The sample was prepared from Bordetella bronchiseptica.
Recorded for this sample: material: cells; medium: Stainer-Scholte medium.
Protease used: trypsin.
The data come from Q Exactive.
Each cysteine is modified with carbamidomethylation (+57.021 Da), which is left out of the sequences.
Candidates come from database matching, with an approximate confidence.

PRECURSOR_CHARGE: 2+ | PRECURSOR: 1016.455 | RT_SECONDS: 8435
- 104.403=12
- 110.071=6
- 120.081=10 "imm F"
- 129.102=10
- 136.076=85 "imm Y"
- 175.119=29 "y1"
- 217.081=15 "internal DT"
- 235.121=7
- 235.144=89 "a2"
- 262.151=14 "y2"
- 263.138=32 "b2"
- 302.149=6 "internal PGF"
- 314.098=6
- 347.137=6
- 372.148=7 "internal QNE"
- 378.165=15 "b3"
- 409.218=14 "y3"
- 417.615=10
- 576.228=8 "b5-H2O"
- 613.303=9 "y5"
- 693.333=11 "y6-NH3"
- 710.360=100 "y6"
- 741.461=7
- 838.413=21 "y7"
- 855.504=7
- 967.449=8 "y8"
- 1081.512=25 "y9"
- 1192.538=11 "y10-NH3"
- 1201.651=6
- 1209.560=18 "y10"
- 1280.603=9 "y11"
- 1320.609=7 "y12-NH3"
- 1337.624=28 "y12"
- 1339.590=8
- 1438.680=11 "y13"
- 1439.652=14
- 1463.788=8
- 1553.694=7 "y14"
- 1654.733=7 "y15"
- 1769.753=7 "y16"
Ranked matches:
1. YVDTDTGAQNEQPGFFSR (confidence 0.99)
Modifications: none
Chemical formula: C88H126N24O32
Calculated monoisotopic mass: 2030.8970 Da
Bond coverage: 15 of 17
Protein: NlpB/DapX lipoprotein domain protein (L490_1485, A0ABR4RCK1)
Residues: 307-324
Neutral mass: 2030.895 Da
Residues whose order the peaks leave open: Y1-V2, G14-F15